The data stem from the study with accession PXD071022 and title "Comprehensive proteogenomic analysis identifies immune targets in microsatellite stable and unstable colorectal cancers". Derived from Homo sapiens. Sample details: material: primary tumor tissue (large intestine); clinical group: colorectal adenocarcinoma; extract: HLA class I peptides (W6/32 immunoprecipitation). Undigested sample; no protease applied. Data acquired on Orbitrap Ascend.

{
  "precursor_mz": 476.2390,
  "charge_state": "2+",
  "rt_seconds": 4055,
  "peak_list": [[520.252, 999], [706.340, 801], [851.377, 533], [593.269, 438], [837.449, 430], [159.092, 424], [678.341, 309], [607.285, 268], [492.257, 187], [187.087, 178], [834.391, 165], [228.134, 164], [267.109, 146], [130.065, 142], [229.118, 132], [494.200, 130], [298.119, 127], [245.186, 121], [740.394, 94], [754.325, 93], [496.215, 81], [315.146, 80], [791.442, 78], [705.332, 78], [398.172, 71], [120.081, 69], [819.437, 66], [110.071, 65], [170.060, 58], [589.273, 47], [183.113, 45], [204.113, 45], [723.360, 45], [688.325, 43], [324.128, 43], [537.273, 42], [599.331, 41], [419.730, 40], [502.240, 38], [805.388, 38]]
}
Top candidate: HEGPVWQV (99%)
Explained intensity: 36%
Observed mass: 950.463 Da
Peak assignments: 267.109: b2+ | 324.128: b3+ | 520.252: b5+ | 834.391: b7+ | 228.134: y2-H2O+ | 229.118: y2-NH3+ | 502.240: b5-H2O+ | 688.325: b6-H2O+ | 492.257: a5+ | 315.146: int. WQ | 110.071: H immonium | 159.092: W immonium